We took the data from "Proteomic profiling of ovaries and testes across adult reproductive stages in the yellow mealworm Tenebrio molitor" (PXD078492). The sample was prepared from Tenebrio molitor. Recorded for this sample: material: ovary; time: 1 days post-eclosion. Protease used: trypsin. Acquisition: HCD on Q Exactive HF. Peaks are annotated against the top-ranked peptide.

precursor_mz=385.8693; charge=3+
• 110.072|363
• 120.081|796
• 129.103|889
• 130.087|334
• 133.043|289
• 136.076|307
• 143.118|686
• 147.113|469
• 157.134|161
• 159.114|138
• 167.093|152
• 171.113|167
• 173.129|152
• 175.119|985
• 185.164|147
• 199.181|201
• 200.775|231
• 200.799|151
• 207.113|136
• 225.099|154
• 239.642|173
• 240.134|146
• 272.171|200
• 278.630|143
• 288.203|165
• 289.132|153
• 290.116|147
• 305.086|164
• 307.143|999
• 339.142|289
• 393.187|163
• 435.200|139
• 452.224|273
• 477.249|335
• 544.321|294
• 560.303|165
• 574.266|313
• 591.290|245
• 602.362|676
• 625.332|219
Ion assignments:
y2 307.143
y1-H2O 129.103
y1 147.113
immonium H 110.072
y4 477.249
y1-NH3 130.087
y5-NH3 574.266
immonium C(cam) 133.043
b3 339.142
b4 452.224
y5 591.290
y2-H2O 289.132
y2-NH3 290.116
b4-NH3 435.200
Proposed sequence: NSHLINGLC[Carbamidomethyl]K
Confidence in the match: firm, 99%
Other contenders: n/a
Mods: carbamidomethylation on C9
Molecular formula: C48H82N16O15S
Theoretical neutral mass: 1154.5866 Da
Matched intensity: 43%
Bonds covered: 6 of 9
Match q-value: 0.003
Protein: Probable enoyl-CoA hydratase, mitochondrial (GEV33_011823, A0A8J6HAW5)
Stretches of unproven order: N1-H3, G7-L8